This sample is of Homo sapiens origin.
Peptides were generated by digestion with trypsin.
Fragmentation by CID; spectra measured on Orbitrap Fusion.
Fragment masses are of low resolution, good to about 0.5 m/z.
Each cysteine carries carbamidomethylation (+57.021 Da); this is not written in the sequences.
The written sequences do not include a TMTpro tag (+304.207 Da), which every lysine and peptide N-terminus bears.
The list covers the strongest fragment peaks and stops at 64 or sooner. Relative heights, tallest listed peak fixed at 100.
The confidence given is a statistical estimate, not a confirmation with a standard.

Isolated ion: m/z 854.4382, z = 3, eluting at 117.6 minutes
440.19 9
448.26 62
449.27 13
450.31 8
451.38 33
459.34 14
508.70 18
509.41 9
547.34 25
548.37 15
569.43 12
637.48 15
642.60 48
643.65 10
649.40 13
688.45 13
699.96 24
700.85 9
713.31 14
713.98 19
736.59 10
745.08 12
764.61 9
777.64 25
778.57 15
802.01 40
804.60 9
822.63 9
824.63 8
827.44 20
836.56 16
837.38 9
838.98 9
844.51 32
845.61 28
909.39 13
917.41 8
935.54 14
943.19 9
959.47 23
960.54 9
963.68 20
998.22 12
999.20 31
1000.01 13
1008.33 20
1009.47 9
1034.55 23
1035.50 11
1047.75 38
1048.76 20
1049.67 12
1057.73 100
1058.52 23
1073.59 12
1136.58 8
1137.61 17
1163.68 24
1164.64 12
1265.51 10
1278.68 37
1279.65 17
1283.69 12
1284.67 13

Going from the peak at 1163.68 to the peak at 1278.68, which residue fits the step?
Difference 115.00, in line with aspartate (D) (residue mass 115.03).

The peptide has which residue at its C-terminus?
Residue: arginine (R).

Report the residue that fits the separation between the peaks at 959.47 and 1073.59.
Difference 114.12, in line with asparagine (N) (residue mass 114.04).

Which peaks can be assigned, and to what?
y3 +CIR 448.26
y4 +V 547.34
y7 +PSL 844.51
y8 +D 959.47
y9 +N 1073.59
y11 +PL 1283.69
y11(2+) 642.60
y12(2+) +D 699.96
y13(2+) +E 764.61
b3 +ENT 649.40
b6 +QAS 935.54
b7 +V 1034.55
b8 +E 1163.68
b9 +D 1278.68
b10(2+) +P 688.45
b11(2+) +L 745.08
b12(2+) +N 802.01
b16(2+) 1008.33
b17(2+) +V 1057.73
b18(2+) +C 1137.61
y7-NH3 827.44
b6-H2O 917.41
b16-H2O(2+) 999.20
y3+i 449.27
y8+i 960.54
b7+i 1035.50
b8+i 1164.64
b9+i 1279.65

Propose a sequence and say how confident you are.
ENTQASVEDPLNDPSLVCIR
Confidence: firm, 99%

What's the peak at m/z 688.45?
The peak at m/z 688.45 comes from b10(2+), that is, the first 10 residues (ENTQASVEDP), charge 2+.